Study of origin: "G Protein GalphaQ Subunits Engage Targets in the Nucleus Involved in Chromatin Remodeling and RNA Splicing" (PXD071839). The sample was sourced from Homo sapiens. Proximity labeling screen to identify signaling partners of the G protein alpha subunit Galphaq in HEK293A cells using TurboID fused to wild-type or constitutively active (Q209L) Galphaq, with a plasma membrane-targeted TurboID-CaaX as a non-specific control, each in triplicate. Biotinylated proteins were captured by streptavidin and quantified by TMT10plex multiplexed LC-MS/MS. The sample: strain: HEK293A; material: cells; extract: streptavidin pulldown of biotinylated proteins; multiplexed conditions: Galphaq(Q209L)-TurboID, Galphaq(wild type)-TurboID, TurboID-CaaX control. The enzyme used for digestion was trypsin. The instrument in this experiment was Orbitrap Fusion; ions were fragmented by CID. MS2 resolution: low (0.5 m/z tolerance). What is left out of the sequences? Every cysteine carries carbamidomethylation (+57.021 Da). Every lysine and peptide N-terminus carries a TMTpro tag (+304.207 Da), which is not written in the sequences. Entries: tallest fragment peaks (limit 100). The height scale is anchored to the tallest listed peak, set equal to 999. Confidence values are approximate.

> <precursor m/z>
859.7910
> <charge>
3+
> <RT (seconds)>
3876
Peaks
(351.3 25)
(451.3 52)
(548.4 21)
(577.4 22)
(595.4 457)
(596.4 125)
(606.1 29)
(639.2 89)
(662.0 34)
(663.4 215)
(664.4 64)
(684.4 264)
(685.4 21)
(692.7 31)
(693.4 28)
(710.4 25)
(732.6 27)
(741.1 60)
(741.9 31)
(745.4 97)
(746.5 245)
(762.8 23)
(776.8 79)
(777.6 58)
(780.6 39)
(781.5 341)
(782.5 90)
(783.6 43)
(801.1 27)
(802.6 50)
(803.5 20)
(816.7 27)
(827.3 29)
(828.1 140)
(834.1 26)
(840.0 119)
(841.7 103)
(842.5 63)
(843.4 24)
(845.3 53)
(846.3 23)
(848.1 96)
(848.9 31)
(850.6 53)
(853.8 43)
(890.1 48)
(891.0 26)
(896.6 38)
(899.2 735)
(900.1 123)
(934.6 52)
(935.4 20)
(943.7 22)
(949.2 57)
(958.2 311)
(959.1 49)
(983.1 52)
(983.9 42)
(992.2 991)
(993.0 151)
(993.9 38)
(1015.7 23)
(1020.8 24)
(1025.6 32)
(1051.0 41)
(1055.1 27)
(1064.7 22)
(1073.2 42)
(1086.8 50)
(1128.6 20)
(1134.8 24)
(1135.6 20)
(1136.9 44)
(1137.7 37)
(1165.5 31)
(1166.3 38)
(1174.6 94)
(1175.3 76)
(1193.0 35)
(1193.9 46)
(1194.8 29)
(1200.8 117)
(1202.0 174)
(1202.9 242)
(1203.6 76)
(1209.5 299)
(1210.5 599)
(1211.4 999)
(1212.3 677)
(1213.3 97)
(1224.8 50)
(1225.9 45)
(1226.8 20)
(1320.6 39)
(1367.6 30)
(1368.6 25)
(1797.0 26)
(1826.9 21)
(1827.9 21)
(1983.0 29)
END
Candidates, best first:
1. TAADKDRGEEDADGSK [0.99]
Chemical formula: C88[13C]21H180N24[15N]6O40
Calculated monoisotopic mass: 2576.3500 Da
Precursor error: +0.5 ppm
Explained intensity: 38%
Bond coverage: 12 of 15
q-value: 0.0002
Protein match: Eukaryotic translation initiation factor 4 gamma 1 (EIF4G1, Q04637)
Protein positions: 741-756
Organism: Homo sapiens
Measured neutral mass: 2576.351 Da
Residues whose order the peaks leave open: K5-D6, R7-E9
Fragment annotation: {"992.2": "b_13^2", "899.2": "b_11^2", "595.4": "y_3", "781.5": "y_5", "958.2": "y_12^2", "663.4": "b_4", "596.4": "y_3 iso1", "841.7": "b_10^2", "782.5": "y_5 iso1", "639.2": "y_12^3", "664.4": "b_4 iso1", "934.6": "b_12^2", "451.3": "y_1", "1086.8": "y_15^2", "1051.0": "y_14^2", "896.6": "y_6", "1025.6": "y_7", "1367.6": "y_10", "1983.0": "b_13", "693.4": "y_4-NH3", "1055.1": "b_15-H2O^2", "1797.0": "b_11", "1368.6": "y_10 iso1", "710.4": "y_4", "1020.8": "b_14^2", "1015.7": "y_13^2", "577.4": "y_3-H2O", "548.4": "b_3"}